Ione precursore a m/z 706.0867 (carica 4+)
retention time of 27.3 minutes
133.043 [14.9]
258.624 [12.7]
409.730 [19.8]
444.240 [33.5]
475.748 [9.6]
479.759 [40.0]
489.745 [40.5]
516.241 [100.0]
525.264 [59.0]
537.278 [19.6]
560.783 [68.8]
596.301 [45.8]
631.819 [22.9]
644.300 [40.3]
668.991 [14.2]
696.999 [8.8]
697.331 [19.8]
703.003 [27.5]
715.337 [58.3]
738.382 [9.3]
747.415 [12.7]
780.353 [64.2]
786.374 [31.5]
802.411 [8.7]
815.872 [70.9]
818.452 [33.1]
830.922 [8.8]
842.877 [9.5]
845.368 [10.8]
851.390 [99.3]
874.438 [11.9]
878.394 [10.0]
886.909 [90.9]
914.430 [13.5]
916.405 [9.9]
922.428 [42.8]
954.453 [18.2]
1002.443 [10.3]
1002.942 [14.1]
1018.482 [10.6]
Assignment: QSHLAPLAC(cam)AAAAGRAGGSC(cam)QAAQPEDR
Certainty: very strong, 99%
Could also be: nothing close
Modifications: carbamidomethylation on C9 and carbamidomethylation on C20
Precursor mass error: +1.2 ppm
Explained intensity: 90%
Cleavages seen: 17 of 27
Residues whose order the peaks leave open: Q1-A5, P6-L7, G14-R15, A16-G17, P25-R28
Assignments:
mz,ion
133.043,imm. C(cam)
258.624,y4²⁺
409.730,b8²⁺
489.745,b9²⁺
516.241,y4
525.264,b10²⁺
537.278,b5
560.783,b11²⁺
596.301,b12²⁺
631.819,b13²⁺
644.300,y5
697.331,y6-H2O
703.003,b22³⁺
715.337,y6
738.382,b15²⁺
747.415,b7
780.353,y15²⁺
786.374,y7
802.411,b17²⁺
815.872,y16²⁺
818.452,b8
830.922,b18²⁺
842.877,y17-NH3²⁺
851.390,y17²⁺
874.438,b19²⁺
878.394,y18-NH3²⁺
886.909,y18²⁺
914.430,y8
922.428,y19²⁺
954.453,b20²⁺
1002.443,y20²⁺
1002.942,y20²⁺ M+1
1018.482,b21²⁺

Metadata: Recorded for this sample: run type: standard. The technique used to fragment the peptides was HCD. The sample consists of synthetic peptides.